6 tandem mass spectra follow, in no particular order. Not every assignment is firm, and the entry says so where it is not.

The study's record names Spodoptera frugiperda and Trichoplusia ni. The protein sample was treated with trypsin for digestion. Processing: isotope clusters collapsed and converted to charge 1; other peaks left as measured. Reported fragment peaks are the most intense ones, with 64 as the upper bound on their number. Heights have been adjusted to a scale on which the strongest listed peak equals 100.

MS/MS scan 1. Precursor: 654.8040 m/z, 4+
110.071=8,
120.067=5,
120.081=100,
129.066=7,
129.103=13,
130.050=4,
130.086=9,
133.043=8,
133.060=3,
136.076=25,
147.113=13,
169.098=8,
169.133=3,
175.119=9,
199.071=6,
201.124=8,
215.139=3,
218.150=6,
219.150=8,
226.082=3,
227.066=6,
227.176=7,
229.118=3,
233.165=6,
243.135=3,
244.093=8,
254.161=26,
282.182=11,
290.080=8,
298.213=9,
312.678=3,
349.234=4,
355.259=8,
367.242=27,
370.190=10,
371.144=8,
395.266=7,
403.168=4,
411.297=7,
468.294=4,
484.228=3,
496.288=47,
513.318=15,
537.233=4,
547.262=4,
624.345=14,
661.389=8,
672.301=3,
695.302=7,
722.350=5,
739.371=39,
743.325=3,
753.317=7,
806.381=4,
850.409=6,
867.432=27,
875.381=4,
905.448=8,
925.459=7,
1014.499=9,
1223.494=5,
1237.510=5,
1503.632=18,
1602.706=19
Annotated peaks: 120.07 (y1), 120.08 (imm. F), 133.04 (imm. C(cam)), 169.10 (PA internal), 175.12 (b3-H2O 2+), 215.14 (LT internal), 227.18 (LL internal), 243.14 (LE internal), 244.09 (QD internal), 254.16 (b2), 282.18 (PAL internal), 290.08 (C(+57.02)E internal), 298.21 (ALL internal), 312.68 (b5 2+), 349.23 (b3-H2O), 367.24 (b3), 370.19 (b6 2+), 395.27 (PALL internal), 468.29 (a4), 496.29 (b4), 624.35 (b5), 661.39 (y6), 722.35 (b6-NH3), 739.37 (b6), 850.41 (b7-NH3), 867.43 (b7), 1014.50 (b8), 1503.63 (y13), 1602.71 (y14)
Rank 1: RPLEQDQFVC(+57.02)ELTDADPALLFT, carrying a calcium ion in place of two protons (+37.947 Da) at an undetermined site (low, 40%)

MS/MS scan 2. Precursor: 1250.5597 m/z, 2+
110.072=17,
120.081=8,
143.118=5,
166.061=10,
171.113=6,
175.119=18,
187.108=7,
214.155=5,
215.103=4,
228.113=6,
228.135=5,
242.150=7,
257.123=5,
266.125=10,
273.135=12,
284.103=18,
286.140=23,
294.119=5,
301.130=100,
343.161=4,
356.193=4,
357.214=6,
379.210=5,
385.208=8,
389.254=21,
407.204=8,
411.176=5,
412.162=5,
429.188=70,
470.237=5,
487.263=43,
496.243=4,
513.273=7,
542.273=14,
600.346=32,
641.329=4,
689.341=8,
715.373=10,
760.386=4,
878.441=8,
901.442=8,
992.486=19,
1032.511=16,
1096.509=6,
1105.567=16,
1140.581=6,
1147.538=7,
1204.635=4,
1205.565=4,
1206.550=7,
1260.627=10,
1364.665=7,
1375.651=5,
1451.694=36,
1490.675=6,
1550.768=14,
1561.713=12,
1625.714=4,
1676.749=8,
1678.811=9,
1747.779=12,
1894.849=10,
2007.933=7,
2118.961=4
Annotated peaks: 110.07 (imm. H), 120.08 (imm. F), 175.12 (y1), 214.16 (QL-CO internal), 242.15 (QL internal), 266.13 (HQ internal), 273.14 (a2), 301.13 (b2), 343.16 (IDN internal), 379.21 (HQL internal), 389.25 (y3), 411.18 (b3-H2O), 412.16 (b3-NH3), 429.19 (b3), 542.27 (b4), 689.34 (b5), 1032.51 (y8-CH4SO), 1096.51 (y8), 1147.54 (y9-CH4SO), 1260.63 (y10-CH4SO), 1375.65 (y11-CH4SO), 1490.68 (y12-CH4SO), 1561.71 (y13-CH4SO), 1625.71 (y13), 1676.75 (y14-CH4SO), 1747.78 (y15-CH4SO), 1894.85 (y16-CH4SO), 2007.93 (y17-CH4SO)
Rank 1: YHQLFADADDIDNW(+31.99)M(+15.99)LDTLR (very low, 35%)

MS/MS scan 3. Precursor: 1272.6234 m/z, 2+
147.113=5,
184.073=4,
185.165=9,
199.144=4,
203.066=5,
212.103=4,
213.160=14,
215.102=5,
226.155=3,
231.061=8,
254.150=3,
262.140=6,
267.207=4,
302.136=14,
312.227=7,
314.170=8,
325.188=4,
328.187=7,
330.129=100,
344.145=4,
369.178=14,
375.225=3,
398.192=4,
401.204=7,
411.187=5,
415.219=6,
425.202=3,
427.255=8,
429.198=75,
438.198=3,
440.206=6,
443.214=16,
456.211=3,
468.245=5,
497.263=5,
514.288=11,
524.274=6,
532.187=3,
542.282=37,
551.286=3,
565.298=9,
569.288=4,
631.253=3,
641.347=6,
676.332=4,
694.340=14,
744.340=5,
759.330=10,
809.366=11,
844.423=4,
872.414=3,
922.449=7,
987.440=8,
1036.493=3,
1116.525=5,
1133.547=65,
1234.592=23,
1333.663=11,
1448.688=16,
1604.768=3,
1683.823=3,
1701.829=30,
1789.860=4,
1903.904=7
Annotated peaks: 147.11 (y1), 185.17 (VL-CO internal), 199.14 (VV internal), 203.07 (a2), 212.10 (PN internal), 213.16 (VL internal), 215.10 (DV internal), 231.06 (b2), 254.15 (PGV internal), 262.14 (y2), 302.14 (a3), 312.23 (VVL internal), 314.17 (DVV internal), 325.19 (PNL internal), 328.19 (LVD internal), 330.13 (b3), 369.18 (PGVD internal), 375.23 (y3), 401.20 (a4), 411.19 (b4-H2O), 415.22 (LVDS internal), 427.26 (DVVL internal), 429.20 (b4), 468.25 (PGVDV internal), 514.29 (a5), 524.27 (b5-H2O), 542.28 (b5), 565.30 (y4), 641.35 (b6), 676.33 (y5-H2O), 694.34 (y5), 759.33 (PNLDEW(+3.99) internal), 809.37 (y6), 922.45 (y7), 1036.49 (y8), 1116.53 (y9-NH3), 1133.55 (y9), 1234.59 (y10), 1333.66 (y11), 1448.69 (y12), 1604.77 (y14), 1683.82 (y15-H2O), 1701.83 (y15), 1903.90 (y17)
Rank 1: DDVVLVDSPGVDVTPNLDEW(+3.99)IDK (fairly high, 90%)

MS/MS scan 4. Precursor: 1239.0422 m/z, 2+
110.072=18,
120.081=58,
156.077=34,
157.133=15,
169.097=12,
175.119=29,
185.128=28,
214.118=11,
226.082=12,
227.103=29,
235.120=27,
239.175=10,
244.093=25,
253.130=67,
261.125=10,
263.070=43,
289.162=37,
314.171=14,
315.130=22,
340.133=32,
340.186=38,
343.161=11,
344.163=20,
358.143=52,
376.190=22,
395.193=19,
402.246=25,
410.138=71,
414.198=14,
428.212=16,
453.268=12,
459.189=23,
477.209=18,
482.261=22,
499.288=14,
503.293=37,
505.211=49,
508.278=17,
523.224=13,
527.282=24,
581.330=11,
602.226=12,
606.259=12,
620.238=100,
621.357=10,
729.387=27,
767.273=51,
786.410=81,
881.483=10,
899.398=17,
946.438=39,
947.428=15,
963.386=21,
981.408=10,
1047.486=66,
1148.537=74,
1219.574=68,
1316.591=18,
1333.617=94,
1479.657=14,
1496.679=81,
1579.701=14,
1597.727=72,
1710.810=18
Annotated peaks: 120.08 (imm. F), 175.12 (y1), 227.10 (PE internal), 261.13 (M(+15.99)L internal), 263.07 (DM(+15.99) internal), 289.16 (y2), 340.13 (b3-H2O), 358.14 (b3), 402.25 (y3), 410.14 (FDM(+15.99) internal), 503.29 (y4), 505.21 (b4), 523.22 (LFDM(+15.99) internal), 602.23 (b5-H2O), 620.24 (b5), 729.39 (y6), 767.27 (b6), 786.41 (y7), 946.44 (y8), 963.39 (b8-H2O), 981.41 (b8), 1047.49 (y9), 1148.54 (y10), 1219.57 (y11), 1316.59 (y12-NH3), 1333.62 (y12), 1479.66 (y13-NH3), 1496.68 (y13), 1597.73 (y14), 1710.81 (y15)
Rank 1: C(+39.99)TLFDM(+15.99)LTYNATTC(+57.02)GPETLNR (medium, 70%)

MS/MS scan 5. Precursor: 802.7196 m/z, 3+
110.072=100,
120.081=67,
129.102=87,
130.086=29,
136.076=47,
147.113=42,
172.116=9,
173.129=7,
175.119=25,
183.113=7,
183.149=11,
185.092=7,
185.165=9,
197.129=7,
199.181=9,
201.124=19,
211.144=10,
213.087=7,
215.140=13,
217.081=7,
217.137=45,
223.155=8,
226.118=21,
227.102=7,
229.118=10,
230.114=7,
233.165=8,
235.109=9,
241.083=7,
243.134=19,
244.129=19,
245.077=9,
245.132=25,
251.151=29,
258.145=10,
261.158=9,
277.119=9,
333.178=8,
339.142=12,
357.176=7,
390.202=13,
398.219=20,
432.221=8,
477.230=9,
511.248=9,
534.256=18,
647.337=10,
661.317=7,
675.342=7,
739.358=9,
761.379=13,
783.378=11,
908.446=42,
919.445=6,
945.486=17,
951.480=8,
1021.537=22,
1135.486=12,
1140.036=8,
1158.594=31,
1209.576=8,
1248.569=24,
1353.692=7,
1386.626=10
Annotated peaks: 110.07 (imm. H), 120.08 (imm. F), 129.10 (y1-H2O), 130.09 (y1-NH3), 147.11 (y1), 215.14 (EL-CO internal), 217.08 (DE-CO internal), 223.16 (LH-CO internal), 226.12 (b2-H2O), 227.10 (b2-NH3), 230.11 (y5-H2O 2+), 233.17 (LF-CO internal), 243.13 (EL internal), 244.13 (b2), 245.08 (DE internal), 251.15 (LH internal), 258.15 (y2-H2O), 261.16 (LF internal), 333.18 (y3), 398.22 (HLF internal), 477.23 (y5), 534.26 (y6), 647.34 (y7), 761.38 (y8), 908.45 (y9), 1021.54 (y10), 1135.49 (b9), 1158.59 (y11), 1248.57 (b10)
Rank 1: KN(+0.98)FDEEELELHLFNLGGSGEK (high, 98%)

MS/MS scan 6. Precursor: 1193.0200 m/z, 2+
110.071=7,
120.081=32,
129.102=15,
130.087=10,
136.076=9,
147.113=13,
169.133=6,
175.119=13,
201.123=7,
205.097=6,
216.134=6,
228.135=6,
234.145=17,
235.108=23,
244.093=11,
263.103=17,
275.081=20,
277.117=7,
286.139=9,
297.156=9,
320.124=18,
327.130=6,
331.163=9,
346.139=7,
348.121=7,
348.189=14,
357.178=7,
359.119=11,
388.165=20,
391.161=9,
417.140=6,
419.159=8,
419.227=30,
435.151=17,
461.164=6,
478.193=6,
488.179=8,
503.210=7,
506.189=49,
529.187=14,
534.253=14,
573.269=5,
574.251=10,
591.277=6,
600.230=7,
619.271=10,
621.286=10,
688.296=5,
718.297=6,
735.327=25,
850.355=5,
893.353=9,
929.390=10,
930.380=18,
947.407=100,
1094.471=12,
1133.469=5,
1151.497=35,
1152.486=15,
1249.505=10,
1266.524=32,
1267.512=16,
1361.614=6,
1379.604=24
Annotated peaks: 120.08 (imm. F), 129.10 (y1-H2O), 130.09 (y1-NH3), 147.11 (y1), 205.10 (FG internal), 216.13 (y2-H2O), 228.14 (IN internal), 234.15 (y2), 235.11 (a2), 244.09 (GDA internal), 263.10 (b2), 275.08 (NC(+57.02) internal), 286.14 (LN(+0.98)G internal), 320.12 (b3), 327.13 (PDN internal), 331.16 (y3-NH3), 348.19 (y3), 357.18 (GDAI internal), 388.17 (INC(+57.02) internal), 391.16 (FGDA internal), 417.14 (b4-H2O), 419.23 (y4), 435.15 (b4), 478.19 (a5), 488.18 (b5-H2O), 506.19 (b5), 529.19 (PDNSD internal), 534.25 (y5), 591.28 (a6), 600.23 (PDNSDA internal), 619.27 (b6), 621.29 (y6), 718.30 (y7-NH3), 735.33 (y7), 850.36 (y8), 893.35 (b8), 929.39 (y9-H2O), 930.38 (y9-NH3), 947.41 (y9), 1094.47 (y10), 1151.50 (y11), 1249.51 (y12-NH3), 1266.52 (y12), 1379.60 (y13)
Rank 1: DFGDAINC(+57.02)ILN(+0.98)GFPDNSDANSK (fairly high, 95%)